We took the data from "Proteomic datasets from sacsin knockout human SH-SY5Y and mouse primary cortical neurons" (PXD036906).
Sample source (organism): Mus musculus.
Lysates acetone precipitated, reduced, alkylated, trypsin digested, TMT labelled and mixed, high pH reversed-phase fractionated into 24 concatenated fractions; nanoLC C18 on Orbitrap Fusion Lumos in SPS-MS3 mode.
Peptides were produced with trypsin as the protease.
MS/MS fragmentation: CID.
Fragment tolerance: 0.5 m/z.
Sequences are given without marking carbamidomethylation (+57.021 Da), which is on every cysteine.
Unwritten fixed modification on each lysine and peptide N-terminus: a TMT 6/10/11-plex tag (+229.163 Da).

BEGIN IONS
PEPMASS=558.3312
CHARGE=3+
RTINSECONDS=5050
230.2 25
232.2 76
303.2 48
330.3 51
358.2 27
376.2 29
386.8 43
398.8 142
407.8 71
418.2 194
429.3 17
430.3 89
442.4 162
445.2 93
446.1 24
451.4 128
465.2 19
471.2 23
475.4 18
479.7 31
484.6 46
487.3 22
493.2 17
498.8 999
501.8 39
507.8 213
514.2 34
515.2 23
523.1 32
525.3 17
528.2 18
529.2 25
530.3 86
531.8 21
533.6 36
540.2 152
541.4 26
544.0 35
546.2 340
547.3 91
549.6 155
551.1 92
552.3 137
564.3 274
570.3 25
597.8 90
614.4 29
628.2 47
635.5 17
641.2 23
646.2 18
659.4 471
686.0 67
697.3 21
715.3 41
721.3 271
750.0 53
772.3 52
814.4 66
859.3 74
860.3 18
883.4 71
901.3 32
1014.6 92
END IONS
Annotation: 498.8: b8-H2O^2 | 659.4: y6 | 546.2: y5 | 564.3: b9^2 | 721.3: b12^2 | 507.8: b8^2 | 418.2: y4 | 442.4: b7-H2O^2 | 552.3: prec-H2O^3 | 451.4: b7^2 | 1014.6: b8 | 547.3: y5+i | 430.3: y8^2 | 530.3: y10^2 | 232.2: y2 | 686.0: b11^2 | 750.0: b13^2 | 330.3: y6^2 | 386.8: y7^2 | 479.7: y9^2 | 614.4: b4 | 529.2: y5-NH3
Top hit: TLGLTVSLIQDAGR
Certainty: secure
Close rivals: none in contention
Molecular formula: C70[13C]4H130N19[15N]O23 | Calculated monoisotopic mass: 1671.9722 Da | Precursor mass error: -0.3 ppm | Share of listed intensity explained: 67% | Protein: Peptidyl-tRNA hydrolase 2, mitochondrial (Ptrh2, Q8R2Y8) | Organism: Mus musculus | Observed mass: 1671.972 Da